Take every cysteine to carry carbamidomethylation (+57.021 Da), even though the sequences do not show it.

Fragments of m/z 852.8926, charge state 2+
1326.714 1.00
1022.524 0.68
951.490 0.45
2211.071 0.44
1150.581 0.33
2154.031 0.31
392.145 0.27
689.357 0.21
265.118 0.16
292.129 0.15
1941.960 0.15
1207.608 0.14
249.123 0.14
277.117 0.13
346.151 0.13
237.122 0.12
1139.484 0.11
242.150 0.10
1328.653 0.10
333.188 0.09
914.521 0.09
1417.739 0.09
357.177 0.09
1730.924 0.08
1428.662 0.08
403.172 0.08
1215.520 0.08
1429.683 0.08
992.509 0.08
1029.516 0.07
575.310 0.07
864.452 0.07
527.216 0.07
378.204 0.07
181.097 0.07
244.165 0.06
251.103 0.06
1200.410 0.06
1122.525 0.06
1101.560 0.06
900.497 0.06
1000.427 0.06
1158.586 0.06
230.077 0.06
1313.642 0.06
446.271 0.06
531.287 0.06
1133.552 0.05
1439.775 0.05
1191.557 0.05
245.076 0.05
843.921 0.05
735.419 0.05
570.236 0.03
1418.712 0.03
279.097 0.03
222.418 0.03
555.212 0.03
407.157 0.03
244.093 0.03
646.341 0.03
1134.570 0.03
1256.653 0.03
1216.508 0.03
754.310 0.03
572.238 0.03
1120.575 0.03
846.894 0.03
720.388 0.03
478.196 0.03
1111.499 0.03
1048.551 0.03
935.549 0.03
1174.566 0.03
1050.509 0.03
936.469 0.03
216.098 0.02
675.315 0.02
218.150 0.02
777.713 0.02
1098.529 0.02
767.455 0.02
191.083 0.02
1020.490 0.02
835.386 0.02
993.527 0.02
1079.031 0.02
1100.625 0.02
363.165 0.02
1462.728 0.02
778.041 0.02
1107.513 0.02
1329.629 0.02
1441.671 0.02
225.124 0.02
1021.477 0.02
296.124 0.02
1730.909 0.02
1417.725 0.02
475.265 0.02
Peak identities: y3 (333.19), y4 (446.27), y5 (575.31), y6 (689.36), y8 (951.49), y9 (1022.52), y10 (1150.58), y11 (1313.64), y12 (1428.66), b2 (277.12), b3 (392.15), b4 (555.21), b6 (754.31), y7-NH3 (835.39), y10-NH3 (1133.55), a2 (249.12), a4 (527.22), internal-NEI (357.18), internal-YQA (363.17), internal-DYQ (407.16), internal-DYQA (478.20)
Likeliest peptide: FEDYQAVYNEIASR - 99%
Calculated mass: 1703.7791 Da
Explained intensity: 34%
Species: Sordaria macrospora
Neutral mass: 1703.771 Da
Order not shown by the fragments: F1-E2, V7-Y8, A12-R14

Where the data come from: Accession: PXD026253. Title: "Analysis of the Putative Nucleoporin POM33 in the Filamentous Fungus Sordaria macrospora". Taxon: Sordaria macrospora. Conditions of this sample: material: mycelium; medium: biomalt maize medium (BMM), liquid; time: 3 days growth; extract: anti-TagRFP-T pulldown, in-gel tryptic digest. Digestion enzyme: trypsin. What were the spectra measured on? Q Exactive HF. These are deconvoluted peaks, so an ion of higher charge, the precursor included, can appear at its 1+ m/z.